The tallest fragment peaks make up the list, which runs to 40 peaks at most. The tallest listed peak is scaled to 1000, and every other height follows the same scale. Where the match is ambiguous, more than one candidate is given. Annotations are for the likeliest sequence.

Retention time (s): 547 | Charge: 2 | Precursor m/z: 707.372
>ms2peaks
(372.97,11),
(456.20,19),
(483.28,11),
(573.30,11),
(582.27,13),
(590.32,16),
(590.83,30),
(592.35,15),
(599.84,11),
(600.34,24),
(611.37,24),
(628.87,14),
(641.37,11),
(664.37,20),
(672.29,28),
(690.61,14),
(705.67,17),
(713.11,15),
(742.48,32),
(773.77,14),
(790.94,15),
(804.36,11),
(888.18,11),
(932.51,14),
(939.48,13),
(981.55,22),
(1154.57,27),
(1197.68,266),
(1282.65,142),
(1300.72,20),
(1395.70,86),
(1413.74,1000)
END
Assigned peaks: 1197.68 = y10, 1282.65 = b11, 742.48 = y6, 590.83 = y10-NH3^2, 672.29 = b6, 1154.57 = b10, 981.55 = y8-H2O, 590.32 = y10-H2O^2, 483.28 = int PEKK
Candidate peptides:
- SEPTEQPEKKKI, 0.90
Calculated monoisotopic mass: 1412.7511 Da | Taxon: Rattus norvegicus | Measured neutral mass: 1412.729 Da | Stretches of unproven order: S1-E2, P3-Q6, P7-K10

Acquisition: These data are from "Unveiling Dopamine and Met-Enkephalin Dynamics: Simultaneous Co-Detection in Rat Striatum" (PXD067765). This one is from Rattus norvegicus. Fast-scan cyclic voltammetry at carbon microelectrodes was used to co-detect dopamine and met-enkephalin release in rat striatal slices under electrical stimulation of varying parameters. Peptides released from slices were captured on C18 microbeads and analysed by mass spectrometry to validate the enkephalin signals. Experimental condition: material: striatal slice releasate; extract: C18 microbead capture. Prep note: protease digestion skipped. Instrument of acquisition: timsTOF Pro 2.